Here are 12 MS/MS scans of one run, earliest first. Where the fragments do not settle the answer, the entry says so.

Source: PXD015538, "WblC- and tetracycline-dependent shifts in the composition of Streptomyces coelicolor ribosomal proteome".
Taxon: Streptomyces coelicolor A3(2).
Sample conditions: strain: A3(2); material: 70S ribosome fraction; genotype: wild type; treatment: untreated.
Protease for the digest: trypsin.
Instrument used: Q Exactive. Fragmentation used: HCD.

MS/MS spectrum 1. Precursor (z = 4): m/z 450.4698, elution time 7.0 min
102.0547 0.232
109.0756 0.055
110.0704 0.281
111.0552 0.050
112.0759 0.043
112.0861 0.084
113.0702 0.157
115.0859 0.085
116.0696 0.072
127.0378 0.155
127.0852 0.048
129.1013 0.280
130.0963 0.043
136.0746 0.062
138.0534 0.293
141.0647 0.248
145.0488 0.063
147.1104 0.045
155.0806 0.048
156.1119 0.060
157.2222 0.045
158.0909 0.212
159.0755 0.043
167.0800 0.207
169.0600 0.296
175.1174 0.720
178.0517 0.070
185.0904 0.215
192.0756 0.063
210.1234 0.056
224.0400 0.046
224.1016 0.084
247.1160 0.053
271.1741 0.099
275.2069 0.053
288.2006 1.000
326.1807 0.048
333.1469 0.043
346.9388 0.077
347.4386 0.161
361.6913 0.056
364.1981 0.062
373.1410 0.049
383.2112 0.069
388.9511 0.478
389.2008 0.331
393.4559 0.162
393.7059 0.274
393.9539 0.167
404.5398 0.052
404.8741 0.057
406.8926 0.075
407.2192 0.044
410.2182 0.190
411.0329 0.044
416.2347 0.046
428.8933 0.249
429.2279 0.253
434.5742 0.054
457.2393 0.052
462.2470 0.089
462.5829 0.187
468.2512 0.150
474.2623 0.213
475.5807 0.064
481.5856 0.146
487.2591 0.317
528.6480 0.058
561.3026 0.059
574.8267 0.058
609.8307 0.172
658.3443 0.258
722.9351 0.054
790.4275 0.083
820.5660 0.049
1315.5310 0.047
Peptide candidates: no peptide assigned

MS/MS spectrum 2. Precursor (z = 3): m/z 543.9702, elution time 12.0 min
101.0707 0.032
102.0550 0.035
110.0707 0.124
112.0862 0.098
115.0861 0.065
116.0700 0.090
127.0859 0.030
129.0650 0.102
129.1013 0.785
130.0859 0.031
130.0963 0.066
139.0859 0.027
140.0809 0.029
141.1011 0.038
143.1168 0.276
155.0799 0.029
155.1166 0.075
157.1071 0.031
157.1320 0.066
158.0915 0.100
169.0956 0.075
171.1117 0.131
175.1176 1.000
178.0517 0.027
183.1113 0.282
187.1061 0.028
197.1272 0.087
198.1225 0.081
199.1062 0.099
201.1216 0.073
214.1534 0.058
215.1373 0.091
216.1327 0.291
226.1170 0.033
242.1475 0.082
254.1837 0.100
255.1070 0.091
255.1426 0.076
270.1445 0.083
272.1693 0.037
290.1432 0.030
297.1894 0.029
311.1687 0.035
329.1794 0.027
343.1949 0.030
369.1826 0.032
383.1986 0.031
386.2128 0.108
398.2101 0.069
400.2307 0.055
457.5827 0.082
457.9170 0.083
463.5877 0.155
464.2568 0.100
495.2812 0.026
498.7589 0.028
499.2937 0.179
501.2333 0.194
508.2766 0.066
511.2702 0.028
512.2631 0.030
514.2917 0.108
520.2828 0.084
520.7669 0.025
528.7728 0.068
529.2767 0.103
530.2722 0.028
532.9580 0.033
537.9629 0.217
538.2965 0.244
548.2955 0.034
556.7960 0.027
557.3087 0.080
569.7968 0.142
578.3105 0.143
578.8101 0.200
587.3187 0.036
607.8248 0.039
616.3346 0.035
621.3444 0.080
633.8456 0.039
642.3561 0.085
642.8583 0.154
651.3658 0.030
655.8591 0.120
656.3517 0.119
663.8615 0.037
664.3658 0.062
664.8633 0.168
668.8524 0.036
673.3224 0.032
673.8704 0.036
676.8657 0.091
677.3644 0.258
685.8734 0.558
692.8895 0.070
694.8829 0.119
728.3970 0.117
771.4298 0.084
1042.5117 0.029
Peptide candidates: {"AGISKVEIERTRDR": "90%"}
Matched peaks: y1+ (175.1176) | y2+ (290.1432) | y9++ (587.3187) | y10++ (651.3658) | y11++ (694.8829) | y11+++ (463.5877) | b2+ (129.0650) | b3+ (242.1475) | b4+ (329.1794) | b7++ (343.1949) | b9++ (464.2568) | b13++ (728.3970) | y1-H2O+ (157.1071) | y1-NH3+ (158.0915) | y4-H2O+ (529.2767) | y8-H2O++ (528.7728) | y9-H2O++ (578.3105) | y10-H2O++ (642.3561) | y11-H2O++ (685.8734) | b4-H2O+ (311.1687) | a2+ (101.0707) | a3+ (214.1534) | p-H2O+++ (537.9629) | p-NH3+++ (538.2965) | immonium E (102.0550) | immonium R-NH3 (112.0862) | y9-H2O++ isotope (578.8101)

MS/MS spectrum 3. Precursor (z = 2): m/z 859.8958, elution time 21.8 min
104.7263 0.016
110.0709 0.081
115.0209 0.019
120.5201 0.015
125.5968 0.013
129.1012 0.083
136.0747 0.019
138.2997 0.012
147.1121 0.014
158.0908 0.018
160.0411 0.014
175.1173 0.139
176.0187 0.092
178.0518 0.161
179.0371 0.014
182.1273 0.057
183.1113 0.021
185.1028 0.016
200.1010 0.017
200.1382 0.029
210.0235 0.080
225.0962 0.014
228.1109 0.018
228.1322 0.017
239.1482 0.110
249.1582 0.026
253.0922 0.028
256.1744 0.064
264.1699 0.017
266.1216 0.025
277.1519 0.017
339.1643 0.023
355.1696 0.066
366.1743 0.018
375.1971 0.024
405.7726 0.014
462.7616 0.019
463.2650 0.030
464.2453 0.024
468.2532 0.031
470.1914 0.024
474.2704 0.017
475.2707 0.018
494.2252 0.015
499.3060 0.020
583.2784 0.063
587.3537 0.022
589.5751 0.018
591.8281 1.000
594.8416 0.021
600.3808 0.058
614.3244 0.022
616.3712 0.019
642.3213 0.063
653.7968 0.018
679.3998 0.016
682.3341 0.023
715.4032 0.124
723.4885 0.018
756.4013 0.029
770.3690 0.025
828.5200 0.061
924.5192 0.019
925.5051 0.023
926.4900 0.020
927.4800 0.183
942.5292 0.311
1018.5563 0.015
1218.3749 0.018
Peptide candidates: no confident match

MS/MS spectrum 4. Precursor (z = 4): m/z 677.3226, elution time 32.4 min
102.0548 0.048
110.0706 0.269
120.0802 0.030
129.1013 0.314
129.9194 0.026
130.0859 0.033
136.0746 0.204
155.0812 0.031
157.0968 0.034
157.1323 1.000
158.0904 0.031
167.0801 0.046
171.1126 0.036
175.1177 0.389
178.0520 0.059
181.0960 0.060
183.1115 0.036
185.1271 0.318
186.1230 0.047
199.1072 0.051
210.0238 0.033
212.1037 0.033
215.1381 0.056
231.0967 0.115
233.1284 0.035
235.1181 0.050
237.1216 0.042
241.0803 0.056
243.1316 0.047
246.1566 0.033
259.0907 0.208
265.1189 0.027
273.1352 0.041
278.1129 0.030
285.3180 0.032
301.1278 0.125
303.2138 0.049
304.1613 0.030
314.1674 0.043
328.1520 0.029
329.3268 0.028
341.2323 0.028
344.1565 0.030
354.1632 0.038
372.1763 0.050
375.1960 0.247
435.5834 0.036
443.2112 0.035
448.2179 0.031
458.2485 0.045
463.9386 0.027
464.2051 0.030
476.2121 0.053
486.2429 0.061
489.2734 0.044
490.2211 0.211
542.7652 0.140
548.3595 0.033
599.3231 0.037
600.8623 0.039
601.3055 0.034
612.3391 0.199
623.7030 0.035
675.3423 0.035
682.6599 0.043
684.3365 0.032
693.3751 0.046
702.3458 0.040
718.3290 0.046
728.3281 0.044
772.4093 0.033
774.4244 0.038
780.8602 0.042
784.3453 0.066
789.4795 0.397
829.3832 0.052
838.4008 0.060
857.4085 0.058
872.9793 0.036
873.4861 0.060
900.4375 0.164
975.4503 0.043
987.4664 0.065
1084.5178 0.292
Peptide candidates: {"AIEEIGK(+42.01)YHPTYNPSVM(+15.99)EVDAER": "80%", "none of these": "20%"}
Matched peaks: y1+ (175.1177) | y2+ (304.1613) | y3+ (375.1960) | y4+ (490.2211) | y6+ (718.3290) | b2+ (185.1271) | b3+ (314.1674) | b4+ (443.2112) | y1-NH3+ (158.0904) | y8-CH4SO+ (900.4375) | y9-CH4SO+ (987.4664) | y10-CH4SO+ (1084.5178) | a2+ (157.1323) | IEE-H2O internal (354.1632) | IEE internal (372.1763) | PTYN internal (476.2121) | immonium E (102.0548) | immonium H (110.0706) | immonium Y (136.0746)

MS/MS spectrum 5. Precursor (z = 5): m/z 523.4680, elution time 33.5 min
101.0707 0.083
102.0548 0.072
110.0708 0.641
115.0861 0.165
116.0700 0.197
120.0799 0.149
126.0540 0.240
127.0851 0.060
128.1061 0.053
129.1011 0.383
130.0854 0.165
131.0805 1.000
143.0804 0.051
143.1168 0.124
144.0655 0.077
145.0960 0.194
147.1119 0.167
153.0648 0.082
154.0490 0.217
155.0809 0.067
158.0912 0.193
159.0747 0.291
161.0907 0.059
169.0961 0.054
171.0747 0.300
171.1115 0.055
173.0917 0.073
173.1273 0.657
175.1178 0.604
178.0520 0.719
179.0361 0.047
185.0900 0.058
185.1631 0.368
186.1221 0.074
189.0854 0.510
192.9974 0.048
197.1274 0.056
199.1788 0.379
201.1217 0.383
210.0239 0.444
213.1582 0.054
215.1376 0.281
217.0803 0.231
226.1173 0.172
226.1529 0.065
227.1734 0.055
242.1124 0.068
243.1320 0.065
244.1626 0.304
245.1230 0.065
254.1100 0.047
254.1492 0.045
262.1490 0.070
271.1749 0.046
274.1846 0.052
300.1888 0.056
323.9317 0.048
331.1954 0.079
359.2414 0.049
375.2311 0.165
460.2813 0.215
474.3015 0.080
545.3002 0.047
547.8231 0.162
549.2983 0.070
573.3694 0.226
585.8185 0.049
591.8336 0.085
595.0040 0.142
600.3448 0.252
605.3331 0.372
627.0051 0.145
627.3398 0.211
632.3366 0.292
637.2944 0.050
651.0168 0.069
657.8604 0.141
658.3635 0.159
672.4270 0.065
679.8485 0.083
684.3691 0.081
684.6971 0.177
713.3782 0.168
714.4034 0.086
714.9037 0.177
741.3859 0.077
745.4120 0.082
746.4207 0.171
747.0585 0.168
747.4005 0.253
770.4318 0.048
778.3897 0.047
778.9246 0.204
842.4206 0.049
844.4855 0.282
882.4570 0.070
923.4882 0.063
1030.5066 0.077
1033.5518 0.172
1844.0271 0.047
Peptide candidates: {"SASETSTAVAVREDDREHVITALR": "99%"}
Matched peaks: y1+ (175.1178) | y3+ (359.2414) | y4+ (460.2813) | y5+ (573.3694) | y6+ (672.4270) | y9++ (547.8231) | y10++ (605.3331) | y16+++ (627.0051) | y18+++ (684.3691) | y19+++ (713.3782) | y20+++ (747.0585) | b2+ (159.0747) | y1-NH3+ (158.0912) | y2-NH3+ (271.1749) | a2+ (131.0805) | immonium E (102.0548) | immonium H (110.0708) | y16+++ isotope (627.3398) | y18+++ isotope (684.6971)
Likely interfering peptide: TVVISAAEVR, 2+, precursor 522.80. Ions: b2+ (201.1217) | y2+ (274.1846) | b3+ (300.1888) | y5+ (545.3002) | y6+ (632.3366) | y7+ (745.4120) | y8+ (844.4855)

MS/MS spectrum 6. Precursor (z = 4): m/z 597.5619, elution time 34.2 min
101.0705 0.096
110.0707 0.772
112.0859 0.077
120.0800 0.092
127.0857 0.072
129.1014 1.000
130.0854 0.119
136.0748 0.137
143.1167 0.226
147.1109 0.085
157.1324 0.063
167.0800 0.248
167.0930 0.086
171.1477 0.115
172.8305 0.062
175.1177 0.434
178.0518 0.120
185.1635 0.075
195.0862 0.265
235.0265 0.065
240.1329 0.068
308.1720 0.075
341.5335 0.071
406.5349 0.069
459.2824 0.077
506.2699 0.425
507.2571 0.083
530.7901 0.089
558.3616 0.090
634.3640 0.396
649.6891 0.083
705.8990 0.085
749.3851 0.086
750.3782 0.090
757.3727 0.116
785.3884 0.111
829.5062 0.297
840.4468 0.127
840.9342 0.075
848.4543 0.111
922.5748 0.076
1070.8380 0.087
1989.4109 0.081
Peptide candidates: {"(-17.03)-QMVVHGHIQVNGQKVDKPSFR": "90%"}
Matched peaks: y1+ (175.1177) | y4+ (506.2699) | y5+ (634.3640) | y6+ (749.3851) | y7+ (848.4543) | y17+++ (649.6891) | b9++ (507.2571) | GHI internal (308.1720) | immonium Q (101.0705) | immonium H (110.0707) | immonium R-NH3 (112.0859) | immonium F (120.0800)

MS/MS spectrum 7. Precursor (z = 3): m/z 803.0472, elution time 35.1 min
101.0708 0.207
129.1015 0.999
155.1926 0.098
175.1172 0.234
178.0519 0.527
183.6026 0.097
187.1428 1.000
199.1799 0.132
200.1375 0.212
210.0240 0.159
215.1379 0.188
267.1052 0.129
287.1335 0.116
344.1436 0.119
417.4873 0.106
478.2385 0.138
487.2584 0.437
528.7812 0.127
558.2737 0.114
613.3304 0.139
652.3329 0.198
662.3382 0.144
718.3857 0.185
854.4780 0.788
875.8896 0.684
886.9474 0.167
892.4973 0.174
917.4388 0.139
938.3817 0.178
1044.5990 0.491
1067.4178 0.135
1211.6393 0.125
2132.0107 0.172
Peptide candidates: {"TLDDLVPKADSGKEGSSNDTAMR": "90%"}
Matched peaks: y1+ (175.1172) | y4+ (478.2385) | y9+ (938.3817) | y10+ (1067.4178) | y17++ (875.8896) | b2+ (215.1379) | b5+ (558.2737) | b13-NH3++ (662.3382) | a2+ (187.1428) | LDD internal (344.1436)

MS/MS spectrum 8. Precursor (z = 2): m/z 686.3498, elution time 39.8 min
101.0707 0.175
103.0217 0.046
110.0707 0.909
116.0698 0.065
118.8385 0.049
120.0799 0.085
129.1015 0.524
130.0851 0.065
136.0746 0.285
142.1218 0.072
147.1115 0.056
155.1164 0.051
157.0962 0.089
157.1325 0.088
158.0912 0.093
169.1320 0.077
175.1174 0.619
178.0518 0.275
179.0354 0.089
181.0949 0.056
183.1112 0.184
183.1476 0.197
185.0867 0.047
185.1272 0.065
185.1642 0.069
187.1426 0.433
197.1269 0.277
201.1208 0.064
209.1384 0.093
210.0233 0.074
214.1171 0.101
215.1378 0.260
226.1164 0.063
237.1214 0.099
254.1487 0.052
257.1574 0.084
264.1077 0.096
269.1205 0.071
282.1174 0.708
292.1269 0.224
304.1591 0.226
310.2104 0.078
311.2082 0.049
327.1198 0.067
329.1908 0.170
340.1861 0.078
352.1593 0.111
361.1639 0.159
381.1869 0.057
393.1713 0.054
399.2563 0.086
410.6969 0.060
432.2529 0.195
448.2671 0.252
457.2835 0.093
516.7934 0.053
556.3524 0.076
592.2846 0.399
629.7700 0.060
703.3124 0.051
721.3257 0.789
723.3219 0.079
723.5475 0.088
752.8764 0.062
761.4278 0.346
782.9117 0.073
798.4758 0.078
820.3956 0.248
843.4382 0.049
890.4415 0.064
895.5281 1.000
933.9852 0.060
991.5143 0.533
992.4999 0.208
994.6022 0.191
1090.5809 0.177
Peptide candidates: {"SGHVTEPTLAFGR": "65%", "none of these": "35%"}
Matched peaks: y1+ (175.1174) | y7+ (761.4278) | y9+ (991.5143) | y10+ (1090.5809) | b3+ (282.1174) | b4+ (381.1869) | y1-NH3+ (158.0912) | b3-H2O+ (264.1077) | immonium H (110.0707) | immonium F (120.0799)

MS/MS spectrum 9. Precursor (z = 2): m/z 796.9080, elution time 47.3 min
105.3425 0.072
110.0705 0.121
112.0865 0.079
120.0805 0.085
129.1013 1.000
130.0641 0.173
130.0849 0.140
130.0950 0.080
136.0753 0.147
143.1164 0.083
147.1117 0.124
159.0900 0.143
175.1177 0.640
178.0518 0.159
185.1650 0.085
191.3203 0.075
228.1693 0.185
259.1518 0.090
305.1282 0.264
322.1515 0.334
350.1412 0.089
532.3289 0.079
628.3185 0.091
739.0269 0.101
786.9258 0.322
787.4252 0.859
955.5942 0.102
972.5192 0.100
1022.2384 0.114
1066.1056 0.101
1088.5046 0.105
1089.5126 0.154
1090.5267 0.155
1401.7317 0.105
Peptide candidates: no reliable match

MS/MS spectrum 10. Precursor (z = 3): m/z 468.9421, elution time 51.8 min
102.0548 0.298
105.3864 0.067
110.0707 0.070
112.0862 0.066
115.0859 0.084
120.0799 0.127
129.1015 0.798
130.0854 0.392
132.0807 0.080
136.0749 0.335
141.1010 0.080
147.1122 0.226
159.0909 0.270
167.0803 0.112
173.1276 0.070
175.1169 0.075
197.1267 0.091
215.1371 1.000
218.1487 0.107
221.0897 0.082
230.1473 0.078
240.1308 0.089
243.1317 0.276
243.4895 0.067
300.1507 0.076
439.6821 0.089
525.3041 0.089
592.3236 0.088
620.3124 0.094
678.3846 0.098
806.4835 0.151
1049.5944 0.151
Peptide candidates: {"LEISGVGYRVLAK": "90%"}
Matched peaks: y1+ (147.1122) | y2+ (218.1487) | y7+ (806.4835) | y10+ (1049.5944) | y10++ (525.3041) | b2+ (243.1317) | y1-H2O+ (129.1015) | y1-NH3+ (130.0854) | a2+ (215.1371) | GY internal (221.0897) | immonium E (102.0548) | immonium R-NH3 (112.0862) | immonium Y (136.0749)

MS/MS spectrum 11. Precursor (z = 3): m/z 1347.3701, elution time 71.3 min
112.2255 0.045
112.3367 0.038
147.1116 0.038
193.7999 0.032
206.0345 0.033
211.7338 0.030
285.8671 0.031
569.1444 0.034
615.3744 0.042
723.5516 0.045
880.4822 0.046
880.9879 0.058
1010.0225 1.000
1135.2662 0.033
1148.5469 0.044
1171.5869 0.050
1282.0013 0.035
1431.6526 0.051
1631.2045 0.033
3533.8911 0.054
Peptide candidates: unknown

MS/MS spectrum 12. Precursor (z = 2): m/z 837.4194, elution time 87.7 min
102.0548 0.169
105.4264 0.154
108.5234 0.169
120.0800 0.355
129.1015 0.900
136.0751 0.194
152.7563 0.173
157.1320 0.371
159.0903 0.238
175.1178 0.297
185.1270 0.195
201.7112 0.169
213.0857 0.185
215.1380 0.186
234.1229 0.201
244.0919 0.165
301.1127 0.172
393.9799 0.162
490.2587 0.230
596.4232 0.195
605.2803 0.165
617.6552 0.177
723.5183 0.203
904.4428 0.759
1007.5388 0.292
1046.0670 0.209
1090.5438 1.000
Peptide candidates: {"LADQGVSVWLDDLSR": "90%"}
Matched peaks: y1+ (175.1178) | y4+ (490.2587) | y5+ (605.2803) | y7+ (904.4428) | y9+ (1090.5438) | b2+ (185.1270) | a2+ (157.1320) | DQ internal (244.0919) | DQG internal (301.1127) | immonium W (159.0903)